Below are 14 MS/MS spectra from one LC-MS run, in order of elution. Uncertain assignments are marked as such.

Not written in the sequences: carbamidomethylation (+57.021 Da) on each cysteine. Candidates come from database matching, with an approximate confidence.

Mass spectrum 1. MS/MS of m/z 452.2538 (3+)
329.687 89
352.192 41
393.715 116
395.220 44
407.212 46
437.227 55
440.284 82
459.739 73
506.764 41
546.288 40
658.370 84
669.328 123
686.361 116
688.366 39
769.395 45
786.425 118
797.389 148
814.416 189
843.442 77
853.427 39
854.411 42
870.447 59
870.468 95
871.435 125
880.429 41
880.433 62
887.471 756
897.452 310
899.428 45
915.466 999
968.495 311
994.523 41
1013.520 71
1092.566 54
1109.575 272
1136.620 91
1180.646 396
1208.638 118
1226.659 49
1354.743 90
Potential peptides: unidentified
Neutral mass: 1353.740 Da

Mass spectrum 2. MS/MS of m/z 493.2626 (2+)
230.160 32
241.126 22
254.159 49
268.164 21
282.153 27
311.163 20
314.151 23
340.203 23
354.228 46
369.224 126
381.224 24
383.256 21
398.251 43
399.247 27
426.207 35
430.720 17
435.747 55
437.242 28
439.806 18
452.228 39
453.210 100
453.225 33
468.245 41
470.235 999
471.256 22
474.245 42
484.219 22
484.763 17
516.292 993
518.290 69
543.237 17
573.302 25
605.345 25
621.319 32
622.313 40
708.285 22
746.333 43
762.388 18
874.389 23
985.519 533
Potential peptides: unassigned
Neutral mass: 984.511 Da

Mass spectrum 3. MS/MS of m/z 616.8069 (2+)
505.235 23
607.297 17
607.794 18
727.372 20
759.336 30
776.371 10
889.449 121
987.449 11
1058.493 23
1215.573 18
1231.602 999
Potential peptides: not identified
Neutral mass: 1231.599 Da

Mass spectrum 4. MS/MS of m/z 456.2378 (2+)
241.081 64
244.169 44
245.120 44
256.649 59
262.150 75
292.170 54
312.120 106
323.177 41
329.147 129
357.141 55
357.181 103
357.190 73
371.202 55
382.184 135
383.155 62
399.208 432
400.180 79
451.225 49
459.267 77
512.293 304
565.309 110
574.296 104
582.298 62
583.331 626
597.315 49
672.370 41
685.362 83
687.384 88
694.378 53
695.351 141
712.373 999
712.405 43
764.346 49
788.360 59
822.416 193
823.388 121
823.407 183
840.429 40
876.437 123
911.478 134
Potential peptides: none found
Neutral mass: 910.461 Da

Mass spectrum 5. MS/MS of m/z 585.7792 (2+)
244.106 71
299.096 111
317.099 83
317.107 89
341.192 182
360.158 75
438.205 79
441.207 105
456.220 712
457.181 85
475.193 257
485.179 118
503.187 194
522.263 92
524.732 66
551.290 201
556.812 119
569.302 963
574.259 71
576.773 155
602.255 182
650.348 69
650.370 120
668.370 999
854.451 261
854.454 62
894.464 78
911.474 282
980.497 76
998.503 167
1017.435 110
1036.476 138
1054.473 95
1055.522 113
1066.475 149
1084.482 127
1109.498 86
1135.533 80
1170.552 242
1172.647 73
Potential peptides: not identified
Neutral mass: 1169.544 Da

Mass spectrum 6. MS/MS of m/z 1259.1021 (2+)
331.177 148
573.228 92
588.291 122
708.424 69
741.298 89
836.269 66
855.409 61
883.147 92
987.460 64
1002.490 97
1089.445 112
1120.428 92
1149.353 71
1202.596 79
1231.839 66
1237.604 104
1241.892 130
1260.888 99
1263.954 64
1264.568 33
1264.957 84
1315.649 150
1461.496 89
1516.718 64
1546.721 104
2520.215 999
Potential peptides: unassigned
Neutral mass: 2516.190 Da

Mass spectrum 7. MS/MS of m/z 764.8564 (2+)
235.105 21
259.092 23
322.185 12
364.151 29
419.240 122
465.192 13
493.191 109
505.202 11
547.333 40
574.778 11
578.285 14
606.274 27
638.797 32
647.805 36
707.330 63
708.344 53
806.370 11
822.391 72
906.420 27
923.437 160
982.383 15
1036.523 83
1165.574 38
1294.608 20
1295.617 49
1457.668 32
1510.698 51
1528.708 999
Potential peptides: unknown
Neutral mass: 1527.698 Da

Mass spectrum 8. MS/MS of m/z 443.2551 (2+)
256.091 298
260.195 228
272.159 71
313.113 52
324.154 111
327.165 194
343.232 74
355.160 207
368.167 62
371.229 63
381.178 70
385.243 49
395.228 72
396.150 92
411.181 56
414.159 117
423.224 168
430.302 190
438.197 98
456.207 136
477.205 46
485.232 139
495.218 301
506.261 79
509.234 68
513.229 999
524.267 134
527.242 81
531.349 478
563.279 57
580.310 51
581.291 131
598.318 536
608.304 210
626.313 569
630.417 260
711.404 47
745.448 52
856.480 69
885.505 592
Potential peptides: no reliable match
Neutral mass: 884.496 Da

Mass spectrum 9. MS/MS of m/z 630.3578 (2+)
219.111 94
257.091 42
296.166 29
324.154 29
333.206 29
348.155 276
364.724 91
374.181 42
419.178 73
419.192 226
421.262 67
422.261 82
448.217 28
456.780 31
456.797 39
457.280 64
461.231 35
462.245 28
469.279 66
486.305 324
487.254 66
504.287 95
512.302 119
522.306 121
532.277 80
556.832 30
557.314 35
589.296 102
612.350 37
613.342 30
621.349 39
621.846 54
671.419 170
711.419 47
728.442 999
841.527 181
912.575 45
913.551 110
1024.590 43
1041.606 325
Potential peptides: not identified
Neutral mass: 1258.701 Da

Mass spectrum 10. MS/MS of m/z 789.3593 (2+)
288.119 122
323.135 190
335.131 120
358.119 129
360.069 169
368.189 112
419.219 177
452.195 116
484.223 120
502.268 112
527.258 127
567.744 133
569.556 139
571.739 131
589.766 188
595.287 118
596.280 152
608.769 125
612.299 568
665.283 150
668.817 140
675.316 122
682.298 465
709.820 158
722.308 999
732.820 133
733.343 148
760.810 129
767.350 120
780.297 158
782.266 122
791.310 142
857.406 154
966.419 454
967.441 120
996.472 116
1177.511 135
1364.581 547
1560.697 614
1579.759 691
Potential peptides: unidentified
Neutral mass: 1576.704 Da

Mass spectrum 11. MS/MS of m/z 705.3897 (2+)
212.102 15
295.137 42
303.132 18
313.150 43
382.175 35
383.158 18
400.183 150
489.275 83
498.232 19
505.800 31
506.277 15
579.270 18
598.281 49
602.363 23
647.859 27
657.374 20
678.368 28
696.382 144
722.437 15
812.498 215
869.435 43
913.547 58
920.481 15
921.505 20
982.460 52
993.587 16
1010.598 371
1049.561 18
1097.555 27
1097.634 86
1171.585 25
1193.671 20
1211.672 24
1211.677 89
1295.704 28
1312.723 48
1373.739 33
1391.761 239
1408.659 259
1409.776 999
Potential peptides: not identified
Neutral mass: 1408.765 Da

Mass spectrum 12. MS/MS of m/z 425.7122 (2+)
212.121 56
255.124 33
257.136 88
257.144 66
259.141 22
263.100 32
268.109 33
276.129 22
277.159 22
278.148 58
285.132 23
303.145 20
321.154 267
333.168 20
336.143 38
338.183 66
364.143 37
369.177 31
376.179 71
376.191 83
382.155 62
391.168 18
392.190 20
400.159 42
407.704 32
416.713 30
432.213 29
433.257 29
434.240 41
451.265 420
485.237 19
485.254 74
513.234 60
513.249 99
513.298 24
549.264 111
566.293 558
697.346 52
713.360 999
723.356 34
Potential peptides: no reliable match
Neutral mass: 849.410 Da

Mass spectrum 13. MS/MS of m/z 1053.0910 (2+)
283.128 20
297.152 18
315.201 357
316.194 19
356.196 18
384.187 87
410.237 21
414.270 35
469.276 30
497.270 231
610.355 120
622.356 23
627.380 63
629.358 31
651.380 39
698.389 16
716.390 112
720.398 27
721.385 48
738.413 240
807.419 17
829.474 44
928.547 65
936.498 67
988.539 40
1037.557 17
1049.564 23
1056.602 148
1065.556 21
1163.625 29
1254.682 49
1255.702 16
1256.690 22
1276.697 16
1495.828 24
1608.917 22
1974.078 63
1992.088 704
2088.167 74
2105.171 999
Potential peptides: unidentified
Neutral mass: 2104.167 Da

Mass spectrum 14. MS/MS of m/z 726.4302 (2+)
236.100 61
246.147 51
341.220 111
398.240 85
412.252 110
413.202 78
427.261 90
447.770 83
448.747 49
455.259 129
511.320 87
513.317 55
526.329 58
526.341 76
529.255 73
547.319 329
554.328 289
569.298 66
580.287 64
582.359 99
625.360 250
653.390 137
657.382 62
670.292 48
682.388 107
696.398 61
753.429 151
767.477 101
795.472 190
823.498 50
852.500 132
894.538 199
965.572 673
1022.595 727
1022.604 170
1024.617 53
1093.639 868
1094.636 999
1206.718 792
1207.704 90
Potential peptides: no peptide assigned
Neutral mass: 1450.846 Da

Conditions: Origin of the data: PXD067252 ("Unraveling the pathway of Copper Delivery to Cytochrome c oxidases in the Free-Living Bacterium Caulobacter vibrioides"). Organism: Caulobacter vibrioides NA1000. Experimental condition: strain: NA1000; material: whole cells. Cleavage enzyme: trypsin. Spectra were acquired on timsTOF Pro.